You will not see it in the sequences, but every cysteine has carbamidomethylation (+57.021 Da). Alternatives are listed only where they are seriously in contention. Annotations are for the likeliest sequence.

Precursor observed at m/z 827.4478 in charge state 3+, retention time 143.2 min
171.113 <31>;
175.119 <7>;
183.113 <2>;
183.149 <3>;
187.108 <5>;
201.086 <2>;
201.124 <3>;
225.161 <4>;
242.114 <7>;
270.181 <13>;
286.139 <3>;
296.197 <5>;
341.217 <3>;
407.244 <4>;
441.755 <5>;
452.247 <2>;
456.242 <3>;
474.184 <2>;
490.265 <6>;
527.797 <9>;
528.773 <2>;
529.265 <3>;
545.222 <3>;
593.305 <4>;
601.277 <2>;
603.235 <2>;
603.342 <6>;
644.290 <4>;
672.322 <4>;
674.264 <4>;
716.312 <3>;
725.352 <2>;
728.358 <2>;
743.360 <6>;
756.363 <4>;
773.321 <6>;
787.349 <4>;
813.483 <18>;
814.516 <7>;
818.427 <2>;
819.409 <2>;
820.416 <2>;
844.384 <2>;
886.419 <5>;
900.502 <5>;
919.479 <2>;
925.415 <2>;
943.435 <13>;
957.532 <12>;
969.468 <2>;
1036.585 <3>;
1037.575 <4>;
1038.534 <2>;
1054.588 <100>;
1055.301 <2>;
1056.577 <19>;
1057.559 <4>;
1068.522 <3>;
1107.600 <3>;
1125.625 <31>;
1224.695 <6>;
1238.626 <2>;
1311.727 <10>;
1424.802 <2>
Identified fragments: [(171.113, "b2"), (175.119, "y1"), (183.113, "LS-18 internal"), (187.108, "SV internal"), (201.086, "AE internal"), (201.124, "LS internal"), (242.114, "PGS internal"), (270.181, "b3"), (286.139, "VAD internal"), (341.217, "b4"), (407.244, "y7^2"), (441.755, "y8-18^2"), (452.247, "PGSPL internal"), (456.242, "b5"), (490.265, "y4"), (527.797, "y10^2"), (603.342, "y5"), (672.322, "b7"), (725.352, "b8-18"), (743.360, "b8"), (813.483, "y7"), (925.415, "b10-18"), (943.435, "b10"), (957.532, "y9"), (1036.585, "y10-18"), (1054.588, "y10"), (1125.625, "y11"), (1224.695, "y12"), (1238.626, "b13-18"), (1311.727, "y13"), (1424.802, "y14")]
First choice: AVVADDTAAELLSVAPGSPLLSVER 99%
PTMs: none
Molecular formula: C108H182N28O38
Theoretical neutral mass: 2479.3170 Da
Precursor mass error: +1.8 ppm
Intensity explained: 72%
Protein match: Transcriptional regulator, GntR-family (Rmet_2488, Q1LKG1)
Location: 231-255
Species: Cupriavidus metallidurans
Measured neutral mass: 2479.322 Da

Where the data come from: Sample origin: Cupriavidus metallidurans CH34. Sample details: medium: Tris-buffered mineral salt medium with sodium gluconate. Proteins were subjected to digestion with trypsin. Fragmentation was carried out by HCD, with Orbitrap Exploris 480 as the instrument.